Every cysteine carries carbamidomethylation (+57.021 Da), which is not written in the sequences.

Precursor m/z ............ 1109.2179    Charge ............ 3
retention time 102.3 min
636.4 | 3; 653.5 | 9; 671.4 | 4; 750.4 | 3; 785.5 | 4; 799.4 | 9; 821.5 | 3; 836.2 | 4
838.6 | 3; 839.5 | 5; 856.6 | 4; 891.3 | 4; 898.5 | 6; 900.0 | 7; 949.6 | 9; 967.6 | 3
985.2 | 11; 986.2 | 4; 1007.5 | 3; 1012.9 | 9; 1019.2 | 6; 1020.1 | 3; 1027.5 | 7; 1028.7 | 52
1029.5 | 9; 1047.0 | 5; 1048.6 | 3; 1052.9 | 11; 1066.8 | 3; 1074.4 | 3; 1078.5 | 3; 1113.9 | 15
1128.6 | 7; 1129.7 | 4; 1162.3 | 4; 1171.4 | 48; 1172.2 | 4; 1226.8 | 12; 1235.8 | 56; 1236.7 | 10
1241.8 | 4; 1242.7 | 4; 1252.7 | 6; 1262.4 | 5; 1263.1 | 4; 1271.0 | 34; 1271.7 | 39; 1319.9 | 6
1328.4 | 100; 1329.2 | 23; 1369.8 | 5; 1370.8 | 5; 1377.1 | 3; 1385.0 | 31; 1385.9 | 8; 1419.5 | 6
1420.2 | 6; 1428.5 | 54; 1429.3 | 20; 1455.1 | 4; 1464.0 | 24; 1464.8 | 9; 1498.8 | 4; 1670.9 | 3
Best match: GLTQASLNAQDGISAVQ(deam)TAEGALTEVHDMLQR
ID confidence: 50%
Alternative assignments: GLTQASLNAQ(deam)DGISAVQTAEGALTEVHDMLQR (30%); something else (20%)
These differ only in where the modification sits.
Annotation, assuming the first: y6 (799.4); y7 (898.5); y8 (1027.5); y9 (1128.6); y12 (1369.8); y13 (1498.8); y15 (1670.9); y19++ (1028.7); y21++ (1113.9); y22++ (1171.4); y23++ (1235.8); y24++ (1271.0); y25++ (1328.4); y26++ (1385.0); y27++ (1428.5); y28++ (1464.0); y30+++ (1052.9); b7 (671.4); b9 (856.6); b21++ (1007.5); y23-H2O++ (1226.8); y29-H2O+++ (1012.9); b7-H2O (653.5); b9-NH3 (839.5); y9 isotope (1129.7); y12 isotope (1370.8)

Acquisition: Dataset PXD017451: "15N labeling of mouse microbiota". Conditions of this sample: organism: Mus musculus gut microbiota; material: stool; treatment: 15N-labelled diet; mixture: labelled sample plus unlabelled day 0 reference. The digest was prepared with trypsin. Mass spectrometer: LTQ Orbitrap Elite. Fragmentation method: CID. Fragments were measured at unit resolution, so match them within 0.5 m/z.